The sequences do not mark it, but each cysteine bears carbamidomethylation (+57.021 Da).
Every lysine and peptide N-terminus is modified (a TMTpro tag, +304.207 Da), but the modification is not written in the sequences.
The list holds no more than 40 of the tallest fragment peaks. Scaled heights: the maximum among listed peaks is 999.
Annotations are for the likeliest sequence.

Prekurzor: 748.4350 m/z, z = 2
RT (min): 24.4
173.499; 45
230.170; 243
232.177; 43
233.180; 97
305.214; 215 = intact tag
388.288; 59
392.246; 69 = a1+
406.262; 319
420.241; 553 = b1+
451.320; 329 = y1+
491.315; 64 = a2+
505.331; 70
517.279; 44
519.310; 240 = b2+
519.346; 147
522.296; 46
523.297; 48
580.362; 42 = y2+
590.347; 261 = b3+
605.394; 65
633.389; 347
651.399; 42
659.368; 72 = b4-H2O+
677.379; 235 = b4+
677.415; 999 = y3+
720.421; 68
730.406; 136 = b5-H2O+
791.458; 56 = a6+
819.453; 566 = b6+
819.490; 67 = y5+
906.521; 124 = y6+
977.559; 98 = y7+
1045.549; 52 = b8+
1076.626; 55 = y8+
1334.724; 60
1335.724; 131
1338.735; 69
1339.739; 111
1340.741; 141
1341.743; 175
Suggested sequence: DVASAAPEK (prob. 99%)
Mods: only the fixed ones; Precursor error: +1.0 ppm; Matched intensity: 64%; Bond coverage: 7 of 8; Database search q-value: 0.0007; Measured neutral mass: 1494.855 Da; Residues the ladder does not order: none

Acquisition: The sample was obtained from Rattus norvegicus. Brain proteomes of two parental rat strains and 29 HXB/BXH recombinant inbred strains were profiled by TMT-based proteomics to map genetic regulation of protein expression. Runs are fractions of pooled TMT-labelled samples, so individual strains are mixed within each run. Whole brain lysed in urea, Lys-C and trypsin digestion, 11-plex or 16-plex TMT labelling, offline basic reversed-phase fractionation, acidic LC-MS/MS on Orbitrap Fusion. Recorded for this sample: material: whole brain. Digested with trypsin. The measurements used Orbitrap Fusion as the mass spectrometer and HCD for fragmentation.